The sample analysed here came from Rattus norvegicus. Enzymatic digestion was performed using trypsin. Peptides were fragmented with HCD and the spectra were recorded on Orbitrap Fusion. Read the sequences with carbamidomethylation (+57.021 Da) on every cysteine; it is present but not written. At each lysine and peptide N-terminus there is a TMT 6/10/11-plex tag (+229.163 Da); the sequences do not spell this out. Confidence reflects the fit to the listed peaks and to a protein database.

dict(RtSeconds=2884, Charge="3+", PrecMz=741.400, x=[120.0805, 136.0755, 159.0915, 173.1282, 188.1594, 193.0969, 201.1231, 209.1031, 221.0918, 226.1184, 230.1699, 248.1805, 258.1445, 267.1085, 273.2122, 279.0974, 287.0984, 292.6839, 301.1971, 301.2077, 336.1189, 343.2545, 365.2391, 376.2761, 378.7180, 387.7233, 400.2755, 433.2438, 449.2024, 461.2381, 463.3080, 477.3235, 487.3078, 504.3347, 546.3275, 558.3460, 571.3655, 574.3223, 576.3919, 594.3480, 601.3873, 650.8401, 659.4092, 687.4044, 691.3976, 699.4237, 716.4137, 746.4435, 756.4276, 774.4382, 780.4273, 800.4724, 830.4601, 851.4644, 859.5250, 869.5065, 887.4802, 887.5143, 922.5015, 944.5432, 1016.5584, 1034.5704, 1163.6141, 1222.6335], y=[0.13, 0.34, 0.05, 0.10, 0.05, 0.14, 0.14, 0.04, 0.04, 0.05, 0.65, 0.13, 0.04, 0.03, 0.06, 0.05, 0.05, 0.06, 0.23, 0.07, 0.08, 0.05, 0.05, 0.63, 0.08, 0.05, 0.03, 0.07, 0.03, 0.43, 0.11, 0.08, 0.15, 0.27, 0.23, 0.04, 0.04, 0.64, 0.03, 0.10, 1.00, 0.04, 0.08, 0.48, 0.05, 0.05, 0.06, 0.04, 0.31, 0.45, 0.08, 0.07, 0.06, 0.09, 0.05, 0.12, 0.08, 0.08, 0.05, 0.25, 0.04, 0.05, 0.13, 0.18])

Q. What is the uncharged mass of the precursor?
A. 2221.178 Da, where the mass equals 3 times (m/z − 1.00728).

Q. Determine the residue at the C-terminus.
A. The residue is lysine (K).

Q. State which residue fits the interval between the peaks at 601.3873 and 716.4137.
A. The observed gap, 115.0264, agrees with the residue mass of aspartate (D), 115.0269.

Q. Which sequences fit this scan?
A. ACLISLGYDIGNDPQK (confidence 99%)

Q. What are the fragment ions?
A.
136.0755 → Imm-Y
173.1282 → int IS-CO
193.0969 → int GY-CO
201.1231 → int IS
221.0918 → int GY
226.1184 → int PQ
230.1699 → cleaved tag
258.1445 → int SLG
273.2122 → a1
279.0974 → int YD
287.0984 → int GND
292.6839 → y3-NH3 2+
301.1971 → y3 2+
301.2077 → b1
336.1189 → int GYD
376.2761 → y1
433.2438 → a2
449.2024 → int LGYD
461.2381 → b2
487.3078 → y2-NH3
504.3347 → y2
546.3275 → a3
574.3223 → b3
601.3873 → y3
659.4092 → a4
687.4044 → b4
716.4137 → y4
746.4435 → a5
756.4276 → b5-H2O
774.4382 → b5
830.4601 → y5
859.5250 → a6
869.5065 → b6-H2O
887.4802 → y6
887.5143 → b6
944.5432 → b7
1222.6335 → b9

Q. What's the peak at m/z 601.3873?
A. It is y3 at m/z 601.3873: the last 3 residues (PQK), charge 1+.

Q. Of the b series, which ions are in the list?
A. b1, b2, b3, b4, b5, b6, b7 and b9.